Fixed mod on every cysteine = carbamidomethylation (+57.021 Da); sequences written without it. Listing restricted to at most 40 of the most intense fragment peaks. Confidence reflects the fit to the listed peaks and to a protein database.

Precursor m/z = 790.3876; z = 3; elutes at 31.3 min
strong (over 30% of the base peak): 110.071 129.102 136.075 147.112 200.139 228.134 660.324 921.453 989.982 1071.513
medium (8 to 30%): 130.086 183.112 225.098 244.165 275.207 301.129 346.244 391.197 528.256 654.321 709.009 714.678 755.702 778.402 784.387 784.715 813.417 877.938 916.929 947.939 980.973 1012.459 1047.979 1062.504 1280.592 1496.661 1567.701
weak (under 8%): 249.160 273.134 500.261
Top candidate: NLYHSEAFSINFRDAEEAKK
Chance of being right: 90%
Other possibilities: none close
PTMs: none | Matched intensity: 87% | Cleavages seen: 9 of 19 | Taxon: Bos taurus | Observed mass: 2368.141 Da | Residues whose order the peaks leave open: N1-L2, A7-E16
Fragment matches:
  147.112 y1+
  275.207 y2+
  346.244 y3+
  813.417 y14++
  877.938 y15++
  921.453 y16++
  989.982 y17++
  660.324 y17+++
  1071.513 y18++
  714.678 y18+++
  228.134 b2+
  391.197 b3+
  528.256 b4+
  947.939 b16++
  1012.459 b17++
  1047.979 b18++
  129.102 y1-H2O+
  130.086 y1-NH3+
  980.973 y17-H2O++
  1062.504 y18-H2O++
  200.139 a2+
  500.261 a4+
  784.387 precursor-H2O+++
  784.715 precursor-NH3+++
  225.098 internal HS
  273.134 internal YH-CO
  301.129 internal YH
  110.071 imm H
  136.075 imm Y

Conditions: The study's record names Homo sapiens and Mycobacterium tuberculosis H37Rv. Experimental condition: material: exhaled breath condensate; extract: total protein, trypsin digest. Protein digestion was performed with trypsin. Mass spectrometer used: Q Exactive HF-X.